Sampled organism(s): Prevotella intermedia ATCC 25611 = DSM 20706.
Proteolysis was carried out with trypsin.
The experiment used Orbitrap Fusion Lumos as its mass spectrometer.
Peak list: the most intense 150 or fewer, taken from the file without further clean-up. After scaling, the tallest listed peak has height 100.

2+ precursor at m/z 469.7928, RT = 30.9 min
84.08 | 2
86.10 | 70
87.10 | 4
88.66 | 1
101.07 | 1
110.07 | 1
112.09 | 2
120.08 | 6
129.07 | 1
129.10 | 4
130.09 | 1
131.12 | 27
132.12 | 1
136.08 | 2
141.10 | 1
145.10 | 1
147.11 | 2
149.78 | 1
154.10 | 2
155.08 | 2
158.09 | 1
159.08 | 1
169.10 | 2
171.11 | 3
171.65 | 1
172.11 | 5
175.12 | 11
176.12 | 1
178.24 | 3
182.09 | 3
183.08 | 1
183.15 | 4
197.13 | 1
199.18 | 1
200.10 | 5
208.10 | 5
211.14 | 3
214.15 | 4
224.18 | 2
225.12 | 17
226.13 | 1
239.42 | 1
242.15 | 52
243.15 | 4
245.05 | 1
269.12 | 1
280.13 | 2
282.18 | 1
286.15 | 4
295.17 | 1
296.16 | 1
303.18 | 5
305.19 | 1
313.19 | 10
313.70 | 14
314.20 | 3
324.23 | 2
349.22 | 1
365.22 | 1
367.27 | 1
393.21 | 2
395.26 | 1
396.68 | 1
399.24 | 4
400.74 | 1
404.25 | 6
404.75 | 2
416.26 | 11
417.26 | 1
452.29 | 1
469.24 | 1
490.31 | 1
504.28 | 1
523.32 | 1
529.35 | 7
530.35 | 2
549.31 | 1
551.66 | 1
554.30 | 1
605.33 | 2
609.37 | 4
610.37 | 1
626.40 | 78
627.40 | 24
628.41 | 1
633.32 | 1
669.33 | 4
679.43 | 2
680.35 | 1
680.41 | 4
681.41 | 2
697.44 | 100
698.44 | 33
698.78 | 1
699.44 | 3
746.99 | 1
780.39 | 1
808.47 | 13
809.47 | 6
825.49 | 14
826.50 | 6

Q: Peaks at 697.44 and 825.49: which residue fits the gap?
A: The gap amounts to 128.05; the matching residue is glutamine (Q) at residue mass 128.06.

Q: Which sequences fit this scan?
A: IQAPILQR (prob. 99%)

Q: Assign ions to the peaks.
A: 175.12 y1, 303.18 y2, 416.26 y3, 529.35 y4, 626.40 y5, 313.70 y5^2, 697.44 y6, 349.22 y6^2, 825.49 y7, 242.15 b2, 313.19 b3, 523.32 b5, 158.09 y1-NH3, 286.15 y2-NH3, 399.24 y3-NH3, 609.37 y5-NH3, 305.19 y5-NH3^2, 680.41 y6-NH3, 808.47 y7-NH3, 225.12 b2-NH3, 295.17 b3-H2O, 296.16 b3-NH3, 393.21 b4-NH3, 214.15 a2, 141.10 int(AP-CO), 169.10 int(AP), 172.11 int(QA-CO), 183.15 int(PI-CO), 200.10 int(QA), 211.14 int(PI), 282.18 int(API), 324.23 int(PIL), 395.26 int(APIL), 452.29 int(PILQ), 86.10 imm(L/I), 101.07 imm(Q), 112.09 imm(R-NH3), 87.10 imm(L/I) isotope, 176.12 y1 isotope, 226.13 b2-NH3 isotope, 243.15 b2 isotope, 314.20 y5^2 isotope, 417.26 y3 isotope, 530.35 y4 isotope, 610.37 y5-NH3 isotope, 627.40 y5 isotope, 628.41 y5 2nd isotope, 681.41 y6-NH3 isotope, 698.44 y6 isotope, 699.44 y6 2nd isotope, 809.47 y7-NH3 isotope, 826.50 y7 isotope

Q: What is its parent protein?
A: Cell surface protein SprA (sprA, A0A2D3L602), residues 1138 to 1145; it is shared, with other genes numbering 2.

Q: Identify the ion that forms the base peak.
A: m/z 697.44: y6, the last 6 residues (APILQR), charge 1+.